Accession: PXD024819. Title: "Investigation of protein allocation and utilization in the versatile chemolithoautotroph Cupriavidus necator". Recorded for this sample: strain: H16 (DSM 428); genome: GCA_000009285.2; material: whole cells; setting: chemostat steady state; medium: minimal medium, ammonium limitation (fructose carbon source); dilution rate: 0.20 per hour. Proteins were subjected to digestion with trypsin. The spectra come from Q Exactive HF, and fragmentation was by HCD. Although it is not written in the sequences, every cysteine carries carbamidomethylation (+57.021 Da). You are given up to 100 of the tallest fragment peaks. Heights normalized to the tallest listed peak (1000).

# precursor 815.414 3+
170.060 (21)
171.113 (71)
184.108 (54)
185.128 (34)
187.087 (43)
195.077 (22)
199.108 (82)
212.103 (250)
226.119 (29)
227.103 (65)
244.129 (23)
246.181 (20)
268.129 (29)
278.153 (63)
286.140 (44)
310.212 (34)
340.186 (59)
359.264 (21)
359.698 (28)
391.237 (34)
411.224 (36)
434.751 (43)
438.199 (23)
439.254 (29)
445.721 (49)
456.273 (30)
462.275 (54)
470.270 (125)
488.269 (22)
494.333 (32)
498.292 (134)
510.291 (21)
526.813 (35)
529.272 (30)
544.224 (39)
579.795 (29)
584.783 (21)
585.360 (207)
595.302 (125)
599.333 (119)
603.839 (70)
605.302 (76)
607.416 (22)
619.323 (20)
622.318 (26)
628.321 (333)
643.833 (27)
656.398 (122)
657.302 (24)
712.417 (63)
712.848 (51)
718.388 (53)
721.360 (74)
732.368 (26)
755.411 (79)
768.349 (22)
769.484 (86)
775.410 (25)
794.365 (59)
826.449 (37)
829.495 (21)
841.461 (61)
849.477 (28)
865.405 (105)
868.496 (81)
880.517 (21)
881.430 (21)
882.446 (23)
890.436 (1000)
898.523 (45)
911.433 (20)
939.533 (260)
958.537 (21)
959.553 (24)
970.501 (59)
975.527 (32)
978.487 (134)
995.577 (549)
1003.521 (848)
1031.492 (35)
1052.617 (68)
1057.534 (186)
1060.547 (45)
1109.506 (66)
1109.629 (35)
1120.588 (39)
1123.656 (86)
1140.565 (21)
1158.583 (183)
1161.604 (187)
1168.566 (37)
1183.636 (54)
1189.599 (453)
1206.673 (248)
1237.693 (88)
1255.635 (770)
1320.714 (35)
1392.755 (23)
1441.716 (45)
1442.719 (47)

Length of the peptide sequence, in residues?
It has 21 residues.

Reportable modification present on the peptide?
No, there is none to report.

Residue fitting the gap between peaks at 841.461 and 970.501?
The residue matching the gap of 129.040 is glutamate (E), residue mass 129.043.

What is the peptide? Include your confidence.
{"GRDIYLGDIWPTSEEIHALMK": 0.99}

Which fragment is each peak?
171.11: int. LG; 185.13: int. AL; 199.11: int. PT; 278.15: y2+; 286.14: int. LGD; 359.70: b6++; 391.24: y3+; 445.72: b8++; 462.28: y4+; 529.27: y9++; 544.22: int. PTSEE; 579.80: y10++; 595.30: b10++; 599.33: y5+; 605.30: b5+; 628.32: y11++; 643.83: b11++; 712.42: y6+; 712.85: y12-NH3++; 718.39: b6+; 721.36: y12++; 775.41: b7+; 841.46: y7+; 890.44: b8+; 970.50: y8+; 975.53: a9+; 1003.52: b9+; 1057.53: y9+; 1140.57: y10-H2O+; 1158.58: y10+; 1161.60: a10+; 1189.60: b10+; 1255.64: y11+; 1441.72: y12+; 1442.72: y12+ M+1
Likely also present: MADKPLVLALANPNPEIAPELVK [z=3] - 246.18: y2+; 359.26: y3+; 585.36: y5+; 656.40: y6+; 755.41: b7+; 769.48: y7+; 868.50: b8+; 898.52: y8+; 939.53: b9+; 995.58: y9+; 1052.62: b10+; 1123.66: b11+; 1206.67: y11+; 1237.69: b12+; 1320.71: y12+